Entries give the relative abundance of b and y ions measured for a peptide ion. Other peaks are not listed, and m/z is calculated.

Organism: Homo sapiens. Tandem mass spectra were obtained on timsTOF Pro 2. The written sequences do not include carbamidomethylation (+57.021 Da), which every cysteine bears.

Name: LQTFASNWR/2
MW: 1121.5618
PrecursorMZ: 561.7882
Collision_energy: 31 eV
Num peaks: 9
242.150 71 b2
361.198 84 y2
562.273 64 y4
633.310 82 y5
762.378 54 b7
780.379 69 y6
881.426 100 y7
948.457 93 b8
1009.485 62 y8

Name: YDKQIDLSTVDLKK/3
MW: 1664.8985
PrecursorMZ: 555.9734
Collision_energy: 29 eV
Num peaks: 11
275.208 26 y2
279.098 42 b2
301.697 44 y5^2
352.221 100 y6^2
382.185 71 b6^2
395.737 94 y7^2
535.251 30 b4
602.387 36 y5
703.435 72 y6
763.362 32 b6
790.467 60 y7

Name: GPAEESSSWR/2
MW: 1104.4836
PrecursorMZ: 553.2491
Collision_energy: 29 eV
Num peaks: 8
355.161 78 b4
448.230 70 y3
535.262 53 y4
571.236 78 b6
622.294 100 y5
751.337 99 y6
880.380 55 y7
951.417 52 y8